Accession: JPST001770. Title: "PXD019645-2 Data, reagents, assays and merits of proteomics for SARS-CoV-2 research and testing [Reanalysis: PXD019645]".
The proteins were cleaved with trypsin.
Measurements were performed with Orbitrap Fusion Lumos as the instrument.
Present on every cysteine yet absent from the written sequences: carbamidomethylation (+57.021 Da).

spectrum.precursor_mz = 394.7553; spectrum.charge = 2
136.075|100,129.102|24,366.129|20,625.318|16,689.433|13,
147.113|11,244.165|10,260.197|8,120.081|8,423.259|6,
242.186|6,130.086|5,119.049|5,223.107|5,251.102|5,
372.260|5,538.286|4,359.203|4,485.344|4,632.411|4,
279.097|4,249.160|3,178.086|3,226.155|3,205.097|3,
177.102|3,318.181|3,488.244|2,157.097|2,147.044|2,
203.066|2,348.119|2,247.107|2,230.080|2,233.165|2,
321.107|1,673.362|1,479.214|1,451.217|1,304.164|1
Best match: VGFLKPK
Conf.: 99%
Chemical formula: C39H65N9O8
Theoretical neutral mass: 787.4956 Da
Precursor error: +0.6 ppm
Cleavages seen: 6 of 6
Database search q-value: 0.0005
Precursor neutral mass: 787.496 Da
Residues whose order the peaks leave open: none
Ions assigned: 147.113 [y1]; 244.165 [y2]; 372.260 [y3]; 485.344 [y4]; 632.411 [y5]; 689.433 [y6]; 157.097 [b2]; 304.164 [b3]; 130.086 [y1-NH3]; 226.155 [y2-H2O]; 129.102 [a2]; 318.181 [int(GFL)]; 120.081 [immonium F]